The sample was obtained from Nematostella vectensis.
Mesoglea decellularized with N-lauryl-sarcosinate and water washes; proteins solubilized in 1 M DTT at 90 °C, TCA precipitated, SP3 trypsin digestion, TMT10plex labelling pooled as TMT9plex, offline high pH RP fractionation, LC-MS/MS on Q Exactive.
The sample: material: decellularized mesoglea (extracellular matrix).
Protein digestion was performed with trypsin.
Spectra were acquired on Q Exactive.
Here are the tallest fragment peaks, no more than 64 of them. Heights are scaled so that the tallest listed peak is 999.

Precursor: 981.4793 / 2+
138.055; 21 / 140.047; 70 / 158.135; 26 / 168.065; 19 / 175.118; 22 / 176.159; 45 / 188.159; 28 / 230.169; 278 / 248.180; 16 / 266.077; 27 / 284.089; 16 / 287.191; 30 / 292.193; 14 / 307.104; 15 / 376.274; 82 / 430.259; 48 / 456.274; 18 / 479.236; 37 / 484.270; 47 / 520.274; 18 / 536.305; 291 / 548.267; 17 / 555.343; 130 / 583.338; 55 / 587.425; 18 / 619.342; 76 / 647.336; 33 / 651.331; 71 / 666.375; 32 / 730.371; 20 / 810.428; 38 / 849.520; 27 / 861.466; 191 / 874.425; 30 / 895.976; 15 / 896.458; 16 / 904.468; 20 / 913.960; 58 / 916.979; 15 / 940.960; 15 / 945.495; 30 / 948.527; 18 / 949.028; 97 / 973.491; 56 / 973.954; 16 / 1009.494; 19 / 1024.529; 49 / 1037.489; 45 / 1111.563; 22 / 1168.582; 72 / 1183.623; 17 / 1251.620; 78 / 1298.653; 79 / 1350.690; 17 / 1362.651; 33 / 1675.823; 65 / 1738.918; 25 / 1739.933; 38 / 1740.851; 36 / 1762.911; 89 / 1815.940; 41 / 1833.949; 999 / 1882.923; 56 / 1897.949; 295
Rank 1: [TMT6plex]-GM[Oxidation]NVM[Oxidation]GSYPIDC[Carbamidomethyl]K[TMT6plex], near certain
Elemental formula: C77[13C]8H138N18[15N]2O26S3 | Calculated monoisotopic mass: 1960.9462 Da | Error: -1.1 ppm | Backbone bonds with an ion: 10 of 12 | Organism: Nematostella vectensis | Measured neutral mass: 1960.944 Da
Ion assignments:
376.274,y1
536.305,y2
651.331,y3
861.466,y5
1024.529,y6
1111.563,y7
1168.582,y8
287.191,b1
548.267,b3
647.336,b4
1251.620,y9-CH4SO
1350.690,y10-CH4SO
484.270,b3-CH4SO
583.338,b4-CH4SO
730.371,b5-CH4SO
874.425,b7-CH4SO
1037.489,b8-CH4SO
1362.651,b11-CH4SO
520.274,a3
619.342,a4
230.169,cleaved tag